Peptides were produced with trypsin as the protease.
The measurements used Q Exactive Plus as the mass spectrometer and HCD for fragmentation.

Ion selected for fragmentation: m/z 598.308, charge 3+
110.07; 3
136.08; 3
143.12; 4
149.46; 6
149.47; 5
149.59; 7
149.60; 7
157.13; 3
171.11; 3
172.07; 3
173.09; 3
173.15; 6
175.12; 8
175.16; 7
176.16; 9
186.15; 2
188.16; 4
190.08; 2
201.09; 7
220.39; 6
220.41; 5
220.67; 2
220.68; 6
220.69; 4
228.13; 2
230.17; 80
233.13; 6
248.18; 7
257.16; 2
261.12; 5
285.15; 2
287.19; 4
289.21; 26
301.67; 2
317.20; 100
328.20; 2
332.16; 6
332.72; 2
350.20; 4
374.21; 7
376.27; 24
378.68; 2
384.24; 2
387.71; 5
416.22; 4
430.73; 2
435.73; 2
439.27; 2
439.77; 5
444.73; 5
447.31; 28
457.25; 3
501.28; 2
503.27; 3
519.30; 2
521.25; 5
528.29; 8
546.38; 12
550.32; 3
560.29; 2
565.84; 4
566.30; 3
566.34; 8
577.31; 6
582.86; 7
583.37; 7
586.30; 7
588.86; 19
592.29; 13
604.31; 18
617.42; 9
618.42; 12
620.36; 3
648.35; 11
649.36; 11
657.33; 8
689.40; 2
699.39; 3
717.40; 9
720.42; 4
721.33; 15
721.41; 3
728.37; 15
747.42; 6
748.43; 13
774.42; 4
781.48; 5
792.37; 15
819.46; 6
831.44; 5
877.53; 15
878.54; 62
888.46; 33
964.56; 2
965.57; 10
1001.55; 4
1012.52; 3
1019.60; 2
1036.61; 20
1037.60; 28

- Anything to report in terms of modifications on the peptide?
  Reportable modification: yes; a TMT 6/10/11-plex tag on the N-terminus and oxidation on M13.

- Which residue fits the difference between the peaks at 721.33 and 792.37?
  Gap 71.04: alanine (A), residue mass 71.04.

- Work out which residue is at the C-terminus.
  Arginine (R).

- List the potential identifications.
  (tmt)-SEGTIGGGLAEAM(ox)AQR
Posterior probability: 99%

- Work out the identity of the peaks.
  m/z 175.12: y1
m/z 374.21: y3
m/z 521.25: y4
m/z 592.29: y5
m/z 721.33: y6
m/z 792.37: y7
m/z 317.20: b1
m/z 503.27: b3
m/z 604.31: b4
m/z 717.40: b5
m/z 774.42: b6
m/z 831.44: b7
m/z 888.46: b8
m/z 1001.55: b9
m/z 457.25: y4-CH4SO
m/z 528.29: y5-CH4SO
m/z 657.33: y6-CH4SO
m/z 728.37: y7-CH4SO
m/z 1012.52: y11-CH4SO
m/z 586.30: b4-H2O
m/z 699.39: b5-H2O
m/z 289.21: a1
m/z 689.40: a5
m/z 172.07: internal-GGG
m/z 228.13: internal-IGG
m/z 285.15: internal-IGGG
m/z 230.17: intact tag